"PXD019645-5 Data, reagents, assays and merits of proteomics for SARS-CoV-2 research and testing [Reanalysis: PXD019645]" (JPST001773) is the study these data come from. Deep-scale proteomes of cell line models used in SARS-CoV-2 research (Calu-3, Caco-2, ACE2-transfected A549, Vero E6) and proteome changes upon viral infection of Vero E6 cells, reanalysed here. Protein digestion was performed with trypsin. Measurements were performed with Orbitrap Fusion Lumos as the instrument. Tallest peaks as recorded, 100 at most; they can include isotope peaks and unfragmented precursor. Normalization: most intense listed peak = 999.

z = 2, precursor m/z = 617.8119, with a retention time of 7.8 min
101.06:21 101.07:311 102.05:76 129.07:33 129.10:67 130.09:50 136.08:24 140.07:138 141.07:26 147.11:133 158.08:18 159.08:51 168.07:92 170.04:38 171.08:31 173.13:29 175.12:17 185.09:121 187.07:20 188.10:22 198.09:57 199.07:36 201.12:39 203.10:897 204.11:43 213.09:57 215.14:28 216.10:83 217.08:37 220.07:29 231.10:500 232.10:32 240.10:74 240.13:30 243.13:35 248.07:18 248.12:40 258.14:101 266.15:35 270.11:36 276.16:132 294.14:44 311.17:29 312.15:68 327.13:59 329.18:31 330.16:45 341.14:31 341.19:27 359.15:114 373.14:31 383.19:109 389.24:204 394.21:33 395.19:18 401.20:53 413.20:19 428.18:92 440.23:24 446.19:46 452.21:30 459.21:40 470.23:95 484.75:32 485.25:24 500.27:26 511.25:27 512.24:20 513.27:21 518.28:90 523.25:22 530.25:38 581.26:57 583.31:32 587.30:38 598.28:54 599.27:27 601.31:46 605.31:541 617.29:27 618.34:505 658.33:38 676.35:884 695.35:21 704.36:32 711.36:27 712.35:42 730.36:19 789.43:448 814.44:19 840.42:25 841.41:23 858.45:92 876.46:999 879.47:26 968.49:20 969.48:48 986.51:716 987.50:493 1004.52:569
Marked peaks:
Imm-Q: 101.07
Imm-E: 102.05
y1-H2O: 129.10
y1-NH3: 130.09
internal-AS-H2O: 141.07
y1: 147.11
internal-AS: 159.08
internal-SL-CO: 173.13
internal-QS-CO: 188.10
internal-QS-H2O: 198.09
internal-SE-H2O: 199.07
internal-SL: 201.12
a2: 203.10
a2 iso1: 204.11
b2-H2O: 213.09
internal-EL-CO: 215.14
internal-QS: 216.10
internal-SE: 217.08
b2: 231.10
b2 iso1: 232.10
internal-EL: 243.13
y2-H2O: 258.14
y2: 276.16
internal-QSL-H2O: 311.17
internal-QSL: 329.18
y6-NH3^2+: 330.16
b3-H2O: 341.14
b3: 359.15
y3: 389.24
internal-LASE: 401.20
b4-H2O: 428.18
b4: 446.19
internal-SELE: 459.21
y4-H2O: 500.27
y4: 518.28
y5-H2O: 587.30
y5: 605.31
y6-H2O: 658.33
y6: 676.35
y7: 789.43
y8: 876.46
y9-H2O: 986.51
y9-NH3: 987.50
y9: 1004.52
Likeliest peptide: TEQSLASELEK
Estimated probability: 99%
Close rivals: none found
PTMs: none | Theoretical neutral mass: 1233.6089 Da | Backbone bonds with an ion: 9 of 10 | Neutral mass: 1233.609 Da